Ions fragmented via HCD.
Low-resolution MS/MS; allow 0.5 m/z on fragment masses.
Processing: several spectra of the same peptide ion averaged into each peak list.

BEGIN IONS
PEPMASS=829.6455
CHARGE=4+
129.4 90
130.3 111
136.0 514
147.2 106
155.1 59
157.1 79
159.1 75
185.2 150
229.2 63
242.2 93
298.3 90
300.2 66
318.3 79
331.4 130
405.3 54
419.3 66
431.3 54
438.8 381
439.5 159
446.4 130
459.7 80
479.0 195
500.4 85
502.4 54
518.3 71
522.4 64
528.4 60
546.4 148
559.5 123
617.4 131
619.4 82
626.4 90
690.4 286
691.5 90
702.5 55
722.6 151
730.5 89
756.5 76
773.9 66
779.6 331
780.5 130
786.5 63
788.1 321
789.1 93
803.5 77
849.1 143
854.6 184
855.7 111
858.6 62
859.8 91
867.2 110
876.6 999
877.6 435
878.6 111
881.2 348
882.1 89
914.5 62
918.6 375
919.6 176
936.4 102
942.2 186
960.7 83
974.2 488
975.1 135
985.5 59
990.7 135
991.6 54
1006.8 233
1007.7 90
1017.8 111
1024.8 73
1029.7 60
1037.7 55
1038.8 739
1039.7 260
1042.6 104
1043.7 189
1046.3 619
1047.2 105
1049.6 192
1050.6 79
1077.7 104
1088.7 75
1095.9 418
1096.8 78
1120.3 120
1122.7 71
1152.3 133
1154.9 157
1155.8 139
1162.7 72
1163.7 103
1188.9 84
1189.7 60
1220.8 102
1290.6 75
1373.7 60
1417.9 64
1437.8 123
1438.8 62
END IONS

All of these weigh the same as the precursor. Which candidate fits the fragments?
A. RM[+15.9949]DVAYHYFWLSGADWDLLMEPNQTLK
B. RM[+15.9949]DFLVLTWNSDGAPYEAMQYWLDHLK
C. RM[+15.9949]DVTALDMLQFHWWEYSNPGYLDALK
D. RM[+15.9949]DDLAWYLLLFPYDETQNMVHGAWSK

RM[+15.9949]DVTALDMLQFHWWEYSNPGYLDALK, candidate C. b and y ions matched to peaks: 11 for A, 11 for B, 30 for C and 7 for D.

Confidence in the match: 0.99
Labelled peaks:
mz,ion
876.6,y8
1038.8,b16 2+
136.0,Imm-Y
974.2,b15 2+
877.6,y8 M+1
438.8,y8 2+
918.6,b8
881.2,b14 2+
779.6,y7
788.1,b13 2+
690.4,b6
1049.6,b9
919.6,b8 M+1
1154.9,b18-H2O 2+
722.6,y6
990.7,y9
331.4,y3
780.5,y7 M+1
446.4,y4
1437.8,b12
559.5,y5
1120.3,b17 2+
147.2,y1
1077.7,y10
1163.7,b18 2+
1220.8,b19 2+
691.5,b6 M+1
500.4,b4-H2O
619.4,b5
1050.6,b9 M+1
803.5,b7
756.5,y18 3+
1290.6,b11
159.1,Imm-W
1162.7,b10
518.3,b4
419.3,b3
786.5,b7-NH3
858.6,y8-H2O
1438.8,b12 M+1
1029.7,b16-H2O 2+
991.6,y9 M+1